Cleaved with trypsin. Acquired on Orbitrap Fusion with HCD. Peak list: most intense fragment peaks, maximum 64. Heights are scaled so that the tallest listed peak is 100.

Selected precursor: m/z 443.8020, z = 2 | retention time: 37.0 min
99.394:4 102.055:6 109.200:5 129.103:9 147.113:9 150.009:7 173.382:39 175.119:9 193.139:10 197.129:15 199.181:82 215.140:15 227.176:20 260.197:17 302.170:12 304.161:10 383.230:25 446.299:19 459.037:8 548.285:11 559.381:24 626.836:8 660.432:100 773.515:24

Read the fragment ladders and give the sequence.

Precursor record: m/z 443.8020 | charge 2+ | neutral mass 885.589 Da.

y series | from C-terminus | start H2O + H+ (19.018):
y1 147.113: +128.095 = K
y2 260.197: +113.084 = L/I
y4 446.299: +186.102 = a mass that would fit S + V
y5 559.381: +113.082 = L/I
y6 660.432: +101.051 = T
y7 773.515: +113.083 = L/I
Mass difference, last y ion to MH+: 113.08 = L/I

So far the sequence reads LLTL(186.102 Da)LK, with masses in place of the unread parts. L = Leu or Ile.

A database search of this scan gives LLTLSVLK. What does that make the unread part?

SV weighs 186.100, for the gap of 186.102.
Calculated mass 885.590 Da; observed 885.589 Da.

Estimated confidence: confident
Identified fragments: 147.113 (y1), 260.197 (y2), 446.299 (y4), 559.381 (y5), 660.432 (y6), 773.515 (y7), 227.176 (b2), 129.103 (y1-18), 215.140 (y4-17^2), 199.181 (a2), 302.170 (TLS internal)